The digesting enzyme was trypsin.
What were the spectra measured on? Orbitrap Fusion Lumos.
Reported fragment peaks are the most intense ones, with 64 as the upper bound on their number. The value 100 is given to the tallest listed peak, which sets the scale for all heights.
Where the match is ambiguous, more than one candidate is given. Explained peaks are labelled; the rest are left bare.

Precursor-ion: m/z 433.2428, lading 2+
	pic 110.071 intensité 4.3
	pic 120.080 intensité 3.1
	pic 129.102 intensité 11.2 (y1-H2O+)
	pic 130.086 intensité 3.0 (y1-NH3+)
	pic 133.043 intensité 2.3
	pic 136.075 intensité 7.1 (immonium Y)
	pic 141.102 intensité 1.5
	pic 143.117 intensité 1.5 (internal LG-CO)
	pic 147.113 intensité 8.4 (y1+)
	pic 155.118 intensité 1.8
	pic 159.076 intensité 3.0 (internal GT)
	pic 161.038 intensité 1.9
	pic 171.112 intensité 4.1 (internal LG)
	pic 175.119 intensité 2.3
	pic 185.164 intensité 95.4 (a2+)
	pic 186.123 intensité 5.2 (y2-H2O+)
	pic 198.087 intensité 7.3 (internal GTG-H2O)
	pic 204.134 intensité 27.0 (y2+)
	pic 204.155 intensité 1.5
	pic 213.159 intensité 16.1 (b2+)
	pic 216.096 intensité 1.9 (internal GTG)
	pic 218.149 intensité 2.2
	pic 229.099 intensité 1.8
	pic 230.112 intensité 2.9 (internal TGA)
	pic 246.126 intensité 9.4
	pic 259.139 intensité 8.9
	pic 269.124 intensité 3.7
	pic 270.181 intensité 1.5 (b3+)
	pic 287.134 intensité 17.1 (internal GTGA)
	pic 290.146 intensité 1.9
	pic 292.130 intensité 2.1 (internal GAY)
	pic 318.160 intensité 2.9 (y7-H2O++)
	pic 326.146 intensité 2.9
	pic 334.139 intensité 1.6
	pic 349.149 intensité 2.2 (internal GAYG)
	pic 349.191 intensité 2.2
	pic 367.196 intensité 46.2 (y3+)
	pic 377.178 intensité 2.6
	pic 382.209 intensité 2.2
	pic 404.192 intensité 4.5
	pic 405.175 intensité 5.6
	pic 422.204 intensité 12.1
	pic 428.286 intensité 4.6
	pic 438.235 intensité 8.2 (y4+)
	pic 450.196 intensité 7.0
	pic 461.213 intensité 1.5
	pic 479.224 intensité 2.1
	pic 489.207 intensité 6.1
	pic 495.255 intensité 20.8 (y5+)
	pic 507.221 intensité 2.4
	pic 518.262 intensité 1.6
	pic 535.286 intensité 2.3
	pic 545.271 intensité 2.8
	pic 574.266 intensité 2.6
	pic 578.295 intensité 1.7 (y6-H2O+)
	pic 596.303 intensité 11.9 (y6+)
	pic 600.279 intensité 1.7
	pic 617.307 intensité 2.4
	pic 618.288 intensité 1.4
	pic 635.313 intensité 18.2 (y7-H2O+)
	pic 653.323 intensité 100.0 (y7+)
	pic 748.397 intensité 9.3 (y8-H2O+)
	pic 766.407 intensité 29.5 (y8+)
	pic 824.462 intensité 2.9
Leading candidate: VLGTGAYGK
How sure: 99%
Molecular formula: C39H64N10O12
Calculated monoisotopic mass: 864.4705 Da
Precursor error: +0.6 ppm
Backbone bonds with an ion: 8 of 8
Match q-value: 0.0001
Precursor neutral mass: 864.471 Da
Order not shown by the fragments: none